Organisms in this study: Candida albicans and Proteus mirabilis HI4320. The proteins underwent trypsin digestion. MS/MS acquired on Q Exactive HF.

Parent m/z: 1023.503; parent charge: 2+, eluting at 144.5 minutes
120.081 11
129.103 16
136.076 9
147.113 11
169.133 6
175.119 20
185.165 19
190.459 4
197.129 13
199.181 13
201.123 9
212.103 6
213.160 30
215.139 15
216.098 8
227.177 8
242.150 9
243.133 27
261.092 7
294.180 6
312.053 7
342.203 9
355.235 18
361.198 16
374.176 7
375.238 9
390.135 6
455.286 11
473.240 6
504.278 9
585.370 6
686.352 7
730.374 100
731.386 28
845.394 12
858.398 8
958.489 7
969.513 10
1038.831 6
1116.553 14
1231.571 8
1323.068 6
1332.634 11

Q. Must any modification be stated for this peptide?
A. No modification to report.

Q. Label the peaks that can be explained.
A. 175.12 is y1+, 185.17 is a2+, 197.13 is int(TI-H2O), 201.12 is int(SI), 213.16 is b2+, 215.14 is int(TI), 216.10 is int(TN), 243.13 is int(IE), 261.09 is int(EM), 342.20 is int(VIE), 374.18 is int(IEM), 375.24 is y3+, 390.14 is int(EME), 455.29 is b4+, 473.24 is int(VIEM), 504.28 is y4+, 730.37 is y6+, 845.39 is y7+, 958.49 is y8+, 1116.55 is y10+

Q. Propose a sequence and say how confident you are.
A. LVIEMETNGTIDPEESIR (0.99)

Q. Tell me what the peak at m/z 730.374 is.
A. m/z 730.374 is y6+: the last 6 residues (PEESIR), charge 1+.